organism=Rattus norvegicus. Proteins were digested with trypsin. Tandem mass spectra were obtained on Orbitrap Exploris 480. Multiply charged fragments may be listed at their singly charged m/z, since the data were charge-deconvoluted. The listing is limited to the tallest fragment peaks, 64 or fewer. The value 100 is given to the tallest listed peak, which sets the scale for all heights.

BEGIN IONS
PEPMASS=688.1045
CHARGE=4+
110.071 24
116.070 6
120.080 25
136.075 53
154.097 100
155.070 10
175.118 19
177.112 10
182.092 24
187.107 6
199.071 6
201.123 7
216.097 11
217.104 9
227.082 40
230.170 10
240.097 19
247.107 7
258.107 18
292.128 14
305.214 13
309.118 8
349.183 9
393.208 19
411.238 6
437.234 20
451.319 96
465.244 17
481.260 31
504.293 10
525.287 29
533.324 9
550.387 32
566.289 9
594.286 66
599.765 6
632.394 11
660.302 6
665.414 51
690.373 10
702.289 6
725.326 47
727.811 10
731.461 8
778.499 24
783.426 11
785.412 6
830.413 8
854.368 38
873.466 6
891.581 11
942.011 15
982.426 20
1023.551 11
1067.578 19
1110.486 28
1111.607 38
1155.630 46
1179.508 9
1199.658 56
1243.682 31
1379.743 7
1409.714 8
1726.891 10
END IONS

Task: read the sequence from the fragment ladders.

The neutral mass is 2748.389 Da for the 4+ precursor at m/z 688.1045.

y series, read from the C-terminus, starting from water plus a proton (19.018):
y1 451.319: +432.301 = K(+304.21)
y2 550.387: +99.068 = V
y3 665.414: +115.027 = D
y4 778.499: +113.085 = L/I
y5 891.581: +113.082 = L/I
Taking the last y ion from MH+ leaves 1857.82 = a gap that this step does not resolve

b ions, from the N-terminus, starting at a proton (1.007):
b1 465.244: +464.237 = C(+57.02) with the terminal +304.21
b2 594.286: +129.042 = E
b3 725.326: +131.040 = M
b4 854.368: +129.042 = E
b5 982.426: +128.058 = Q
b6 1110.486: +128.060 = Q

The complement of y 891.581 lies 748.34 from b 1110.486: a gap that this step does not resolve

Putting the steps together: [+304.2071]-C[+57.0215]EMEQQ[gap 748.34]LLDVK[+304.2071]. This is not a full sequence. Any L could be I.

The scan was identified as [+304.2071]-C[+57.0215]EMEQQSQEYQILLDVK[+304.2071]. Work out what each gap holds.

748.34 Da is SQEYQI, whose residues add up to 748.339.
The peptide's calculated mass is 2748.396 Da.

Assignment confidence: 99%
Annotation:
136.075,imm(Y)
305.214,cleaved tag
451.319,y1
465.244,b1
550.387,y2
566.289,a2
594.286,b2
665.414,y3
725.326,b3
778.499,y4
854.368,b4
891.581,y5
982.426,b5
1110.486,b6
1179.508,b7-H2O